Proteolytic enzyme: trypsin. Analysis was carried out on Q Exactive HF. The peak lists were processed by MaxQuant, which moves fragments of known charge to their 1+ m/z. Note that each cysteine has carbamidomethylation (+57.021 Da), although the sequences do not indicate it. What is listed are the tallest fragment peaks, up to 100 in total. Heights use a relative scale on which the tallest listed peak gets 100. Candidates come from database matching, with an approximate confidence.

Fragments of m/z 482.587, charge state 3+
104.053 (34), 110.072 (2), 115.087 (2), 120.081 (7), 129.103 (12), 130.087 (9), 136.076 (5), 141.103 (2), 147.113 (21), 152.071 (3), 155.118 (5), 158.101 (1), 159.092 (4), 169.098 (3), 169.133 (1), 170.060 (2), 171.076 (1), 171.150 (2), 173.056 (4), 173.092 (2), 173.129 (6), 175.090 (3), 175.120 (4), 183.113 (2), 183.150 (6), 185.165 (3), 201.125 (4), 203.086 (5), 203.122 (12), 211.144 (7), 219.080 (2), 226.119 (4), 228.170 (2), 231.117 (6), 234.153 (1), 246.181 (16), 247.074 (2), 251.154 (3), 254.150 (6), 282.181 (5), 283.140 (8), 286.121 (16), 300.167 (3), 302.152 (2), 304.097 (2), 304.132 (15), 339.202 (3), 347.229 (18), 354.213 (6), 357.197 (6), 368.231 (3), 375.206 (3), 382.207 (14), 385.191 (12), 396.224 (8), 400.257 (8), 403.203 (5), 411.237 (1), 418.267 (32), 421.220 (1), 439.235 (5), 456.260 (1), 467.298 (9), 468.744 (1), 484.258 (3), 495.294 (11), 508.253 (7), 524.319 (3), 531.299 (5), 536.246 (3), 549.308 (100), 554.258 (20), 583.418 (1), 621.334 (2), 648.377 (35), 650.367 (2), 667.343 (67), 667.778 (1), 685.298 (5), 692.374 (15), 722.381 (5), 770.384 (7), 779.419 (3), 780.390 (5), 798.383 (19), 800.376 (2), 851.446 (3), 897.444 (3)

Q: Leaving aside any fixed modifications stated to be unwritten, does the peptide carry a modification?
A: No modifications to list.

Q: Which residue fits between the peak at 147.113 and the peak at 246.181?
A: Observed 99.068, residue mass 99.068, matched to valine (V).

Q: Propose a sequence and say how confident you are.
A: LPAGGVGDMVMATVK - high

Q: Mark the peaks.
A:
147.113  y1+
246.181  y2+
347.229  y3+
418.267  y4+
549.308  y5+
648.377  y6+
779.419  y7+
211.144  b2+
282.181  b3+
339.202  b4+
396.224  b5+
495.294  b6+
667.343  b8+
798.383  b9+
897.444  b10+
129.103  y1-H2O+
130.087  y1-NH3+
228.170  y2-H2O+
400.257  y4-H2O+
201.125  y4-NH3++
531.299  y5-H2O+
183.150  a2+
368.231  a5+
467.298  a6+
770.384  a9+
141.103  int(PA-CO)
169.098  int(PA)
173.056  int(GD)
173.092  int(AT)
175.090  int(MA-CO)
203.086  int(MA)
203.122  int(MV-CO)
219.080  int(DM-CO)
226.119  int(PAG)
231.117  int(MV)
247.074  int(DM)
283.140  int(PAGG)
286.121  int(MAT-H2O)
302.152  int(VMA)
304.097  int(GDM)
304.132  int(MAT)
382.207  int(PAGGV)
403.203  int(VMAT)
104.053  imm(M)

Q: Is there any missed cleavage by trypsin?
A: No.

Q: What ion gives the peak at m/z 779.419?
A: m/z 779.419: y7+, the last 7 residues (MVMATVK), charge 1+.

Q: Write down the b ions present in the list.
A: b2, b3, b4, b5, b6, b8, b9 and b10.